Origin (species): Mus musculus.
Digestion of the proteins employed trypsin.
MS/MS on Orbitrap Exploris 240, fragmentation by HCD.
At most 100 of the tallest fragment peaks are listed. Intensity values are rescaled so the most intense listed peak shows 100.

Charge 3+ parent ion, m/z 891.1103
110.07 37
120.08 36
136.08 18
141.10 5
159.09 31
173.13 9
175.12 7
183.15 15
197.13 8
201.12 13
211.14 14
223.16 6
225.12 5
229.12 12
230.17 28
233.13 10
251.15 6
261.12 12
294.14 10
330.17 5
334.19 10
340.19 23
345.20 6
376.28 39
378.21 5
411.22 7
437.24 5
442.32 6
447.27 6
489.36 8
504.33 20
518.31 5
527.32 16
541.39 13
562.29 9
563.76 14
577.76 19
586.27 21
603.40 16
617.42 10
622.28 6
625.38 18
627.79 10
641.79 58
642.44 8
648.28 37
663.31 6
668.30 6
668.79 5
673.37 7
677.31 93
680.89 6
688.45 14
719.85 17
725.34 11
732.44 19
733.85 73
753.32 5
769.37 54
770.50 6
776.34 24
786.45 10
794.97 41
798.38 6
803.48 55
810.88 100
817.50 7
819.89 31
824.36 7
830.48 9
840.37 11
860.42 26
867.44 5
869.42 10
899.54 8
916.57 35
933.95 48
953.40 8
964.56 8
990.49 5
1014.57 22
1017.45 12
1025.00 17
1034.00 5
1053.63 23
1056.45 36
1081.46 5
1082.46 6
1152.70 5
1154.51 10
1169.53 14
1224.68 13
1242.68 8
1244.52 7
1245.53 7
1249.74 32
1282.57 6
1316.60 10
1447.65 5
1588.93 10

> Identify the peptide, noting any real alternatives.
(tmt)-MSNYDTDLFMPYFEAIQK(tmt) [99%]

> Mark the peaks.
376.28 (y(1)); 504.33 (y(2)); 617.42 (y(3)); 688.45 (y(4)); 817.50 (y(5)); 964.56 (y(6)); 1224.68 (y(8)); 562.29 (b(3)); 725.34 (b(4)); 840.37 (b(5)); 1056.45 (b(7)); 1169.53 (b(8)); 1316.60 (b(9)); 1447.65 (b(10)); 120.08 (immonium F); 136.08 (immonium Y); 230.17 (tag ion)
Probable co-eluting peptide: (tmt)-DMGDQPSGHQAIATVEISIVENSWAPLEPVHLAENLK(tmt) (5+), giving 489.36 (y(2)); 603.40 (y(3)); 648.28 (b(4)); 732.44 (y(4)); 776.34 (b(5)); 803.48 (y(5)); 916.57 (y(6)); 1017.45 (b(8)); 1053.63 (y(7)); 1152.70 (y(8)); 1154.51 (b(9)); 1249.74 (y(9)); 1282.57 (b(10)); 1588.93 (y(12))